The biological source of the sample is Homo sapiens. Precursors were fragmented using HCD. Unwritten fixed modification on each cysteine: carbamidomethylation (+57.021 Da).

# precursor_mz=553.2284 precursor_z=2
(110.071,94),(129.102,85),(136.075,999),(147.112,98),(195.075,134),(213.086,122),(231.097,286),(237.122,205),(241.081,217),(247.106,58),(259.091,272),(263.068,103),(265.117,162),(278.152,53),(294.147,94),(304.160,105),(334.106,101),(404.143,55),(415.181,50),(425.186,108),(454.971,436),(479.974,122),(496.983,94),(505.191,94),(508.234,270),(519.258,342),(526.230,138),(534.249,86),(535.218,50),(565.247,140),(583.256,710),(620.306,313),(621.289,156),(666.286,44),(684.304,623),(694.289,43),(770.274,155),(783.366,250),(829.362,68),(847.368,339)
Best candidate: EEYTGTMM(+15.99)K
Confidence in the match: uncertain, 50%
Other candidates: EEYTGTM(+15.99)MK (uncertain, 45%)
Organism: Homo sapiens
Observed mass: 1104.442 Da
Labelled peaks under the best match:
m/z 147.112: y1
m/z 294.147: y2
m/z 425.186: y3
m/z 526.230: y4
m/z 583.256: y5
m/z 684.304: y6
m/z 847.368: y7
m/z 259.091: b2
m/z 129.102: y1-H2O
m/z 519.258: y5-CH4SO
m/z 565.247: y5-H2O
m/z 620.306: y6-CH4SO
m/z 666.286: y6-H2O
m/z 783.366: y7-CH4SO
m/z 829.362: y7-H2O
m/z 415.181: y7-H2O^2
m/z 241.081: b2-H2O
m/z 404.143: b3-H2O
m/z 505.191: b4-H2O
m/z 231.097: a2
m/z 237.122: int(YT-CO)
m/z 247.106: int(YT-H2O)
m/z 265.117: int(YT)
m/z 136.075: Y immonium